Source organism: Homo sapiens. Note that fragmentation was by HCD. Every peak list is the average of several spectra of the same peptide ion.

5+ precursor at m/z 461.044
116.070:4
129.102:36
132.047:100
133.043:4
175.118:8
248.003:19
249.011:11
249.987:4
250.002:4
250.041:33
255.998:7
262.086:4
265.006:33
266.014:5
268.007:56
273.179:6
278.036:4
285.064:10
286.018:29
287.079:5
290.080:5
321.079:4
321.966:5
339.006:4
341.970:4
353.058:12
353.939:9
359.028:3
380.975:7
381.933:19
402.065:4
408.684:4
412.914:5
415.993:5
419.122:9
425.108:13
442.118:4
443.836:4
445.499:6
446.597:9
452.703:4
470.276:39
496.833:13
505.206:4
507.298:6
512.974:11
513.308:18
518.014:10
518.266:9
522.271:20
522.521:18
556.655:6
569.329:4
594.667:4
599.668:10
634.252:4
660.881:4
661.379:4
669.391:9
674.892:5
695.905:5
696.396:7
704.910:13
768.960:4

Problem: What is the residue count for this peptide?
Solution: The peptide has 19 residues.

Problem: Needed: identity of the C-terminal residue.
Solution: It is arginine (R).

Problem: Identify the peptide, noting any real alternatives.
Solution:
- SKC[Carbamidomethyl]EEMKATVIRHGETLRR [0.99]

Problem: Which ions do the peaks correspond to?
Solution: y1 175.12, y4²⁺ 273.18, y9²⁺ 569.33, y10³⁺ 412.91, y11²⁺ 669.39, y11³⁺ 446.60, y12²⁺ 704.91, y12³⁺ 470.28, y13²⁺ 768.96, y13³⁺ 512.97, y14³⁺ 556.66, y15³⁺ 599.67, b4 505.21, b5 634.25, y11-NH3²⁺ 660.88, y12-H2O²⁺ 695.91, y12-NH3²⁺ 696.40, immonium C(cam) 133.04, y13³⁺ iso1 513.31, y11-NH3²⁺ iso1 661.38

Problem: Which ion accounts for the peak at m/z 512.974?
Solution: The ion y13³⁺ gives the peak at m/z 512.974; it corresponds to the last 13 residues (KATVIRHGETLRR), charge 3+.

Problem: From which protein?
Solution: Keratin, type II cuticular Hb3 (KRT83, P78385), residues 304 to 322 (shared; other genes: 4).

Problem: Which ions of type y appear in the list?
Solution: y1, y4, y9, y10, y11, y12, y13, y14 and y15.